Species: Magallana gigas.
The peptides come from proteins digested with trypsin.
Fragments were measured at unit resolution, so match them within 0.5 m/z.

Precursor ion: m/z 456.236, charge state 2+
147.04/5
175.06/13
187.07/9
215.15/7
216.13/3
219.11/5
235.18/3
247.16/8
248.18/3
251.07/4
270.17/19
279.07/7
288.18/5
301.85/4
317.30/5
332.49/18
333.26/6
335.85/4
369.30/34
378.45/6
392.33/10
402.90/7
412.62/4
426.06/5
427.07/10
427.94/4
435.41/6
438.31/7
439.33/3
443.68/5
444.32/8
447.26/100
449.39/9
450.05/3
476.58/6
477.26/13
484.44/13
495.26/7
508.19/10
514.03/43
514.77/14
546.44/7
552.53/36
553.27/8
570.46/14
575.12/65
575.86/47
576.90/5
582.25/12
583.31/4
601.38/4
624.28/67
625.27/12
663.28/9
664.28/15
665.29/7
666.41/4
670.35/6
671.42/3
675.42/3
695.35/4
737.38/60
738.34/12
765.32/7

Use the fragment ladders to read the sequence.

From precursor m/z 456.236 and charge 2+, the neutral mass comes to 910.457 Da.

y ladder, read from the C-terminal end, beginning with water plus a proton (19.018):
y 317.30: +298.28 = a gap of unknown composition
y 477.26: +159.96 = C(+57.02)
y 624.28: +147.02 = F
y 737.38: +113.10 = L/I
What remains between the final y ion and the whole peptide (MH+)? 174.08 = maybe S + S

b-ion ladder, read starting at the N-terminus, from a single proton (1.007):
b2 175.06: +174.05 = maybe S + S
b3 288.18: +113.12 = L/I
b4 435.41: +147.23 = F
b 765.32: +329.91 = a gap of unknown composition
Taking water and the last b ion from MH+ leaves 128.13 = K/Q

Joining the ladders at b 765.32 and y 317.30: 170.15 = possibly A + V, or G + L/I (order not shown)

So far the sequence reads <174.05>LFC(cam)<170.15>(K/Q), with masses in place of the unread parts. Mass does not tell L from I, so L stands for either.

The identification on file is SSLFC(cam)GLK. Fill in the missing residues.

Gap 174.05 -> SS (174.064)
Gap 170.15 -> GL (170.106)
Calculated mass 910.458 Da; observed 910.457 Da.

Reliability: 99%
Fragment ions:
317.30: y3
477.26: y4
624.28: y5
737.38: y6
369.30: y6++
175.06: b2
288.18: b3
435.41: b4
765.32: b7
270.17: b3-H2O
447.26: prec-H2O++
625.27: y5 iso1
738.34: y6 iso1